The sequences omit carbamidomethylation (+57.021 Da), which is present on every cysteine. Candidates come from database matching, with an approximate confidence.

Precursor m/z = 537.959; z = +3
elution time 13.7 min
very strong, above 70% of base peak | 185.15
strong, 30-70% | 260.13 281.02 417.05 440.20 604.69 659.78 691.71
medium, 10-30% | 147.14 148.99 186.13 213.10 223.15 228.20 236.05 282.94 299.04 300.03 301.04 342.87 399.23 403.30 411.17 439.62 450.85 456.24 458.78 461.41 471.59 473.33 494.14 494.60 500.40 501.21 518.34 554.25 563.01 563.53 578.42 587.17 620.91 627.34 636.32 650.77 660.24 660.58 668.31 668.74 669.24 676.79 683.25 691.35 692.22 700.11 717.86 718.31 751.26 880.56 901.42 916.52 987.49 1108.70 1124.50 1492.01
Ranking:
1. IVQM[Oxidation]HANKREEIK	0.99
PTMs: oxidation on M4
Intensity explained: 29%
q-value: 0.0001
Source protein: Elongation factor G (fusA, P0A6N0)
Measured neutral mass: 1610.855 Da
Order not shown by the fragments: I1-V2, N7-R9
Annotated peaks: {"y(1)": 147.14, "a(2)": 185.15, "b(2)": 213.10, "y(2)": 260.13, "y(7)++": 458.78, "y(8)++": 494.14, "y(4)-NH3": 501.21, "y(4)": 518.34, "y(9)++": 563.01, "y(10)-H2O++": 627.34, "y(10)++": 636.32, "b(11)++": 676.79, "y(11)-H2O++": 691.35, "y(7)": 916.52, "y(8)": 987.49, "y(9)": 1124.50}

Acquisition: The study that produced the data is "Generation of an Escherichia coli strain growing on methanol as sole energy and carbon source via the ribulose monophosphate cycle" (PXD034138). The sample comes from Escherichia coli. Conditions of this sample: material: cells. Proteins were digested with trypsin. Instrument = Orbitrap Fusion Lumos. Low-resolution MS/MS; allow 0.5 m/z on fragment masses.